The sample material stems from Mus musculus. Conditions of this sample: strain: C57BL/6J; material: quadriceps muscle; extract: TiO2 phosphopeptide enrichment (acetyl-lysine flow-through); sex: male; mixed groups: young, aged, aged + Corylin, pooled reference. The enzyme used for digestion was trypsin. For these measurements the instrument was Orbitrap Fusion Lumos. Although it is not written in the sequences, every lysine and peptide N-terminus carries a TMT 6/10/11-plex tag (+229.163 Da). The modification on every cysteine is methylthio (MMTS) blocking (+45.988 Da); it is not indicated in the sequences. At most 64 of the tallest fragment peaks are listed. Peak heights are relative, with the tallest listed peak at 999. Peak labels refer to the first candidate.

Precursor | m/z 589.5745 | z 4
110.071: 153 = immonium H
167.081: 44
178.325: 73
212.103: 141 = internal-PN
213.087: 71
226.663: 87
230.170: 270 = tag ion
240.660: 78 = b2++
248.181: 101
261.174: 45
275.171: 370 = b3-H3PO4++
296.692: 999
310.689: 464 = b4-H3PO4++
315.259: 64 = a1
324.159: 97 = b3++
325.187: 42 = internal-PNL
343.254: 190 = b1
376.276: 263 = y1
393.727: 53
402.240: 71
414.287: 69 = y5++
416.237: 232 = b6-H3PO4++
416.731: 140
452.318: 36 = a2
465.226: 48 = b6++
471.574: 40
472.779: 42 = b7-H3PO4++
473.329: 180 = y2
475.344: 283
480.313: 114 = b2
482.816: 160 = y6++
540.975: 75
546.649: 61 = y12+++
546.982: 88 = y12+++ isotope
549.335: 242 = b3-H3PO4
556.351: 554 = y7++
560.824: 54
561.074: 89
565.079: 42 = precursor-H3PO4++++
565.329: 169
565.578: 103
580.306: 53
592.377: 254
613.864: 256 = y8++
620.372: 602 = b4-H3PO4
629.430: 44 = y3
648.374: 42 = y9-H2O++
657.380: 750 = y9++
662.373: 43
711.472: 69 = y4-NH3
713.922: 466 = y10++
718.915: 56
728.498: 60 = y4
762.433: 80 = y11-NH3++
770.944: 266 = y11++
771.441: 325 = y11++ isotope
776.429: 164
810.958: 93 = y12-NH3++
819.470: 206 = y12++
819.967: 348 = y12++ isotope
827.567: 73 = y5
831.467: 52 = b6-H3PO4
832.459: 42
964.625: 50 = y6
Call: LHS(ph)APNLSDFHVVRPK
Conf.: high, 99%
Also possible: none
Modified residues: phosphorylation on S3
Chemical formula: C98[13C]8H170N27[15N]2O29P
Matched intensity: 71%
From protein: Serine/threonine-protein kinase ULK1 (Ulk1, O70405)
Location: 553-568
Taxon: Mus musculus
Neutral mass: 2354.269 Da
Stretches of unproven order: none